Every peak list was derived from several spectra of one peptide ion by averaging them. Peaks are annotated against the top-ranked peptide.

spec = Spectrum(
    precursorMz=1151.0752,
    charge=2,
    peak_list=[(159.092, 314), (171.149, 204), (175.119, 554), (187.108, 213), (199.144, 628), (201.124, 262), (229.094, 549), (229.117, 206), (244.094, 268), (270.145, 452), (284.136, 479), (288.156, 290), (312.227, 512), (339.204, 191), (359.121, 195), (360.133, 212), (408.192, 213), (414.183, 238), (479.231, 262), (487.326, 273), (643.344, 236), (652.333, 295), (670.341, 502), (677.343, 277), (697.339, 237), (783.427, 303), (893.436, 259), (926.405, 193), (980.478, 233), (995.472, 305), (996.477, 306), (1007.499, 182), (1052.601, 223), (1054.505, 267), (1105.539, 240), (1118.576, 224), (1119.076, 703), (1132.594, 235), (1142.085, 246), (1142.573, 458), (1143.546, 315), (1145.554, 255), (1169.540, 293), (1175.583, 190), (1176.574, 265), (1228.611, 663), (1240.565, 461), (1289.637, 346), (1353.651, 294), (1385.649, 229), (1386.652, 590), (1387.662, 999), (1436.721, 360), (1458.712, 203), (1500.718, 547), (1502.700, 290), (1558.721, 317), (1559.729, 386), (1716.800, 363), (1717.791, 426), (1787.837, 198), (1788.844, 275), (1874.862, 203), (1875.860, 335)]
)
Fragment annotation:
| m/z | ion |
|---|---|
| 408.19 | y3 +M(+15.99)NK |
| 479.23 | y4 +A |
| 697.34 | y6 +FA |
| 926.41 | y8 +ND |
| 1054.51 | y9 +K |
| 1169.54 | y10 +D |
| 1240.57 | y11 +A |
| 1353.65 | y12 +L |
| 677.34 | y12++ |
| 1500.72 | y13 +F |
| 893.44 | y16++ +ATI |
| 1007.50 | y18++ +LD |
| 288.16 | b3 +SSI |
| 1105.54 | y10-CH4SO |
| 1176.57 | y11-CH4SO |
| 1289.64 | y12-CH4SO |
| 1436.72 | y13-CH4SO |
| 270.15 | b3-H2O |
| 670.34 | b7-H2O |
| 783.43 | b8-H2O |
| 1119.08 | precursor-CH4SO++ |
| 1142.09 | precursor-H2O++ |
| 1142.57 | precursor-NH3++ |
Candidates, best first: {"SSILDATIFLADKNDFAAM(+15.99)NK": "confident"}
Modified residues: oxidation on M19
Elemental formula: C101H161N25O34S
Share of listed intensity explained: 36%
Bonds covered: 11 of 20
From protein: RutC family protein YoaB (yoaB, P0AEB7)
Protein's organism: Escherichia coli
Order not fixed by the main ion series: S1-I3, L4-D5, A6-I8, N14-D15, F16-A17, M19-K21

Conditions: The specimen is from Escherichia coli. The experiment used HCD for fragmentation.